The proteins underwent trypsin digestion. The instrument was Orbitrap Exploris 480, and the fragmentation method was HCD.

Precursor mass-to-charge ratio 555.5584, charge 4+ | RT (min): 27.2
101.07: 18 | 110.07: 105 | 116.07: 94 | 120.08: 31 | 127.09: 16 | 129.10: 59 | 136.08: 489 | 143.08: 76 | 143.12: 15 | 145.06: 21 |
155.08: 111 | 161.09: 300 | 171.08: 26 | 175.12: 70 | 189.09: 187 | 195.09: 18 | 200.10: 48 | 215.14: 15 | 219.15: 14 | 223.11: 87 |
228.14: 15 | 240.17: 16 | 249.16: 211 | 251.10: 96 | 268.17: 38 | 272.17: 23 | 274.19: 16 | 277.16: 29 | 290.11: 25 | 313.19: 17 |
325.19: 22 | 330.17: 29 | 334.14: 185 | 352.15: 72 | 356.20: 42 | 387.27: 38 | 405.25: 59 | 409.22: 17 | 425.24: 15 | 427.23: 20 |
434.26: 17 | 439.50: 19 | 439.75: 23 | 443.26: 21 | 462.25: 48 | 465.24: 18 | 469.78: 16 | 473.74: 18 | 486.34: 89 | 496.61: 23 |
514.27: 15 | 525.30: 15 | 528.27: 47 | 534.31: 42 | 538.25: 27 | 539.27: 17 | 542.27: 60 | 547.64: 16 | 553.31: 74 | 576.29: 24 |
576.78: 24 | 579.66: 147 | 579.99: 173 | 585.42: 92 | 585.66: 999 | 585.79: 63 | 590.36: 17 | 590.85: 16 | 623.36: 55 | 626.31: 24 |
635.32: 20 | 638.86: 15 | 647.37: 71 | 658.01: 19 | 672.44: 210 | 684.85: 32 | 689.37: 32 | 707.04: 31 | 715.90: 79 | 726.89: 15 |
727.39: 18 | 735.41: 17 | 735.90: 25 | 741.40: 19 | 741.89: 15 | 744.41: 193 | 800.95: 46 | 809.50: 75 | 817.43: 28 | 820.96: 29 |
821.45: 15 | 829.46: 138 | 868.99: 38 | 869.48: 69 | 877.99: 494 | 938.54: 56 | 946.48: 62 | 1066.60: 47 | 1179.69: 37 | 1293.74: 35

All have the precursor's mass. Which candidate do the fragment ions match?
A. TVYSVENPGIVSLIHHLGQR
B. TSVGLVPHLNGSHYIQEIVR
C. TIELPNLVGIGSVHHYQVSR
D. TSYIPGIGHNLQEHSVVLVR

Option: D; peptide: TSYIPGIGHNLQEHSVVLVR. Ion types: b and y; matched: 2 for A, 4 for B, 4 for C and 27 for D.

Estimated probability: 99%
What each peak is: 101.07 immonium Q | 110.07 immonium H | 127.09 PG-CO internal | 136.08 immonium Y | 155.08 PG internal | 161.09 a_2 | 171.08 b_2-H2O | 175.12 y_1 | 189.09 b_2 | 195.09 GH internal | 223.11 SY-CO internal | 228.14 NL internal | 249.16 YI-CO internal | 251.10 SY internal | 268.17 IPG internal | 274.19 y_2 | 277.16 YI internal | 325.19 PGIG internal | 334.14 b_3-H2O | 352.15 b_3 | 356.20 NLQ internal | 387.27 y_3 | 405.25 y_7^2 | 462.25 PGIGH internal | 465.24 b_4 | 469.78 y_8^2 | 486.34 y_4 | 496.61 y_13^3 | 525.30 y_9-NH3^2 | 534.31 y_14^3 | 553.31 y_15^3 | 576.29 PGIGHN internal | 585.42 y_5 | 585.66 y_16^3 | 623.36 y_17^3 | 638.86 y_11-NH3^2 | 647.37 y_11^2 | 672.44 y_6 | 715.90 y_12^2 | 735.41 y_13-H2O^2 | 735.90 y_13-NH3^2 | 744.41 y_13^2 | 800.95 y_14^2 | 809.50 y_7 | 820.96 y_15-NH3^2 | 829.46 y_15^2 | 868.99 y_16-H2O^2 | 869.48 y_16-NH3^2 | 877.99 y_16^2 | 938.54 y_8 | 1066.60 y_9 | 1179.69 y_10 | 1293.74 y_11